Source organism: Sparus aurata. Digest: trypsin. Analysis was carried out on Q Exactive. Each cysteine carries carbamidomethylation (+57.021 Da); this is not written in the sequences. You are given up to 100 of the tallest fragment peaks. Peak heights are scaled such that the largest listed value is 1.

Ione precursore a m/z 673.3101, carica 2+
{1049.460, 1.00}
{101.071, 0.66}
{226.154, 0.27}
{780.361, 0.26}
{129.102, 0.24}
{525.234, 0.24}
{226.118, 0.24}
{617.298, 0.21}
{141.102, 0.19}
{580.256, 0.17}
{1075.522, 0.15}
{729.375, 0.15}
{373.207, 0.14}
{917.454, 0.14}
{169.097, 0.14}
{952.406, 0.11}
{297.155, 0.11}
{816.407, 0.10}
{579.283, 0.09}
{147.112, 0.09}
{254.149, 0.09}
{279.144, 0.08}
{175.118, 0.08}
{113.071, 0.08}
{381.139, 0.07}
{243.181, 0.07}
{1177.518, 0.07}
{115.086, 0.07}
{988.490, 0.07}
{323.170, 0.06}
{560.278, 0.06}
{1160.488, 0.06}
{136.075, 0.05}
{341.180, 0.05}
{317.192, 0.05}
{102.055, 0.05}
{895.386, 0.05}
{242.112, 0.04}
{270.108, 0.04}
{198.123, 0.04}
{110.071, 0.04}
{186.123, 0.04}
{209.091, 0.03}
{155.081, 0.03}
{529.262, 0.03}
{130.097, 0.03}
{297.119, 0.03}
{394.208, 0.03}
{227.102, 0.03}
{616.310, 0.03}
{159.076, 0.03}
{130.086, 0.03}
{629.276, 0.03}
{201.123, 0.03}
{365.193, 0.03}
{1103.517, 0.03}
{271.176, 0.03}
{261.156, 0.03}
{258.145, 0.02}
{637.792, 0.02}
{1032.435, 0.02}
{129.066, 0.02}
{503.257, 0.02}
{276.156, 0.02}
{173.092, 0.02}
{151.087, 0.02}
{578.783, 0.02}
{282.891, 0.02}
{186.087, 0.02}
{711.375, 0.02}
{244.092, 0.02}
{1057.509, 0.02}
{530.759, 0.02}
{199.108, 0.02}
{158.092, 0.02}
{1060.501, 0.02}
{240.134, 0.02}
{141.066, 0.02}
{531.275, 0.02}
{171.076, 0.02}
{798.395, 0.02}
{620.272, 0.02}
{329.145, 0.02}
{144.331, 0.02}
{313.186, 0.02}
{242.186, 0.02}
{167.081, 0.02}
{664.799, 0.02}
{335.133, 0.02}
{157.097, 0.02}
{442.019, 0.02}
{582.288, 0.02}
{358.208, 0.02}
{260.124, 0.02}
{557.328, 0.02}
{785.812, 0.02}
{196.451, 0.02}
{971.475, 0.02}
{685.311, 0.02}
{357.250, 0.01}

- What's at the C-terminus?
  Arginine, R.

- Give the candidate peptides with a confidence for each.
  1) APQPGDYGGGEAAR, 0.99

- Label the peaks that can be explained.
  imm(Q) = 101.071; imm(E) = 102.055; imm(Y) = 136.075; a2 = 141.102; b2-H2O = 151.087; PG internal = 155.081; y1-NH3 = 158.092; b2 = 169.097; y1 = 175.118; PQ-CO internal = 198.123; PQ internal = 226.118; GGE internal = 244.092; PGD internal = 270.108; b3-H2O = 279.144; b3 = 297.155; y3 = 317.192; PQP internal = 323.170; GEAA internal = 329.145; YGGG internal = 335.133; b4 = 394.208; y5 = 503.257; y11²⁺ = 525.234; y6 = 560.278; y12-H2O²⁺ = 580.256; y7 = 617.298; y13-NH3²⁺ = 629.276; y13²⁺ = 637.792; precursor-NH3²⁺ = 664.799; y8 = 780.361; y9 = 895.386; y10 = 952.406; y11-NH3 = 1032.435; y11 = 1049.460; y12-NH3 = 1160.488; y12 = 1177.518

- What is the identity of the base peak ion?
  m/z 1049.460 is y11: the last 11 residues (PGDYGGGEAAR), charge 1+.

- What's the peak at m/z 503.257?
  The signal at m/z 503.257 is annotated y5: the last 5 residues (GEAAR), charge 1+.

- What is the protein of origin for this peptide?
  Striatin (strn, A0A671VTP7), residues 26 to 39.

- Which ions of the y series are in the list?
  y1, y3, y5, y6, y7, y8, y9, y10, y11, y12 and y13.